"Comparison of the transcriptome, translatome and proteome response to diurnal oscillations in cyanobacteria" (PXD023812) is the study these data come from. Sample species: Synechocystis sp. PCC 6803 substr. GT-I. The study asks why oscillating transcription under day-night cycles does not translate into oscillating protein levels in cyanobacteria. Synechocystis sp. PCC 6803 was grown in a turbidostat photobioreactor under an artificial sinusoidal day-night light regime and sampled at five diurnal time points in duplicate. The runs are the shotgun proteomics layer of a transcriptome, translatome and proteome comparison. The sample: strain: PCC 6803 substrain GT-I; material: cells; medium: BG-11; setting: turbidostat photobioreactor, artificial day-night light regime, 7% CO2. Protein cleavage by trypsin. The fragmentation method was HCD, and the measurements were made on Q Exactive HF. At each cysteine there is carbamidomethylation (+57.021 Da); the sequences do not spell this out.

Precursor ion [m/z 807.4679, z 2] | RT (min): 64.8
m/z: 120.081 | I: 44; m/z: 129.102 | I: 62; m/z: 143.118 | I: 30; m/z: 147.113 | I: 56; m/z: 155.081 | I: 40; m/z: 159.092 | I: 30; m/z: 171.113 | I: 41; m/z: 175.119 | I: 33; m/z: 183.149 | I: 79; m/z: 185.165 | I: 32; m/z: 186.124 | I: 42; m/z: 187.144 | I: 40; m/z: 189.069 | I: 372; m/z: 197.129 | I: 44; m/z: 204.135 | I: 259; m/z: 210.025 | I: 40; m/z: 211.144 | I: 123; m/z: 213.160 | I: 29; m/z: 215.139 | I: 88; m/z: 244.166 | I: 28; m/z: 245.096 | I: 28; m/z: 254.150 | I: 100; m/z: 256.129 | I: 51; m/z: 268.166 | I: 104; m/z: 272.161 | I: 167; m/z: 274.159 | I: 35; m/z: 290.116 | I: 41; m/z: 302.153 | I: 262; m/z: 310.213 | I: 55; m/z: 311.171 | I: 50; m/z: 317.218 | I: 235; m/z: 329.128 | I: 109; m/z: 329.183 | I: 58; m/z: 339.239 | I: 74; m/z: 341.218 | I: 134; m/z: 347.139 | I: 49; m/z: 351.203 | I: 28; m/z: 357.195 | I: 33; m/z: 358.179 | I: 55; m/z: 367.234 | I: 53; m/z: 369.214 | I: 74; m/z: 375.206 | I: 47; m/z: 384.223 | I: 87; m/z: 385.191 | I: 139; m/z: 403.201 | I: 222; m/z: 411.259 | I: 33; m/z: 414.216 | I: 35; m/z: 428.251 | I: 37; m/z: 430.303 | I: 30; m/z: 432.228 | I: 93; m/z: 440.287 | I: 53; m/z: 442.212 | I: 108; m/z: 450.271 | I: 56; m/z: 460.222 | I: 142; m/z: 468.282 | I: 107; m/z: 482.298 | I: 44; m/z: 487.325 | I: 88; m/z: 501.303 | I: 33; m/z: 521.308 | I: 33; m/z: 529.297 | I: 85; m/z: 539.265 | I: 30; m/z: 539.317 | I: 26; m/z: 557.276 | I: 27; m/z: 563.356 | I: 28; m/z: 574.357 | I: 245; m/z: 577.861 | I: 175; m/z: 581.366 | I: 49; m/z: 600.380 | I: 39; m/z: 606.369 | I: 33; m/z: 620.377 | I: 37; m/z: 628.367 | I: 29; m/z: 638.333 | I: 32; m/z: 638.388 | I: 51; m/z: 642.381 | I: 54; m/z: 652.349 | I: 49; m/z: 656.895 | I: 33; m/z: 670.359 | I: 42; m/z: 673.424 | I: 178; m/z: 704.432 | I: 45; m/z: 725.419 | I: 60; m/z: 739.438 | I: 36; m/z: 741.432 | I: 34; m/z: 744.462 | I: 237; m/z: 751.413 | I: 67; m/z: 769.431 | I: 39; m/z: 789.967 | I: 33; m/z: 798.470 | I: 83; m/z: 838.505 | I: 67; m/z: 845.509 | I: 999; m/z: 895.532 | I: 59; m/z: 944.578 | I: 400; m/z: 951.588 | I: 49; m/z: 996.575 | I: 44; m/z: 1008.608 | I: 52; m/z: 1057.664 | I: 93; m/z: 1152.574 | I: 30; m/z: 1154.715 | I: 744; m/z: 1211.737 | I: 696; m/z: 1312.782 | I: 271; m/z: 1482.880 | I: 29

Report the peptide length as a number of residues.
It contains 17 residues.

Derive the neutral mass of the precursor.
Mass (neutral) 1612.921 Da, computed as (m/z − 1.00728) × 2.

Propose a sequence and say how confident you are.
MGLTGPLVTAVSGIIGK (99%)

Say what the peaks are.
845.51: y9, 1154.72: y12, 1211.74: y13, 944.58: y10, 189.07: b2, 1312.78: y14, 302.15: b3, 204.14: y2, 574.36: y6, 744.46: y8, 317.22: y3, 403.20: b4, 673.42: y7, 577.86: y12^2+, 272.16: int(GLT), 460.22: b5, 385.19: b4-H2O, 341.22: int(GIIG), 211.14: int(PL), 442.21: b5-H2O, 268.17: int(GPL), 254.15: int(GLT-H2O), 1057.66: y11, 432.23: a5, 215.14: int(LT), 487.33: y5, 798.47: precursor-H2O^2+, 183.15: int(PL-CO), 369.21: int(LTGP), 751.41: b8-H2O, 129.10: y1-H2O, 329.18: int(GLTG), 147.11: y1, 310.21: int(PLV), 367.23: int(GPLV), 256.13: int(TGP), 581.37: int(PLVTAV), 652.35: b7-H2O, 375.21: a4, 704.43: y15-H2O^2+, 482.30: int(PLVTA), 197.13: int(LT-H2O), 186.12: y2-H2O, 670.36: b7, 171.11: int(GL), 155.08: int(GP), 187.14: int(LT-CO), 769.43: b8, 274.16: a3, 741.43: a8, 411.26: int(PLVT), 606.37: y13^2+, 656.90: y14^2+, 185.17: int(LV-CO), 539.27: b6-H2O, 430.30: y4, 143.12: int(GL-CO), 213.16: int(LV), 1482.88: y16, 557.28: b6

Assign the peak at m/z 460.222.
Peak at m/z 460.222, assigned b5: the first 5 residues (MGLTG), charge 1+.

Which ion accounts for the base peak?
That's y9 at m/z 845.509, in other words the last 9 residues (TAVSGIIGK), charge 1+.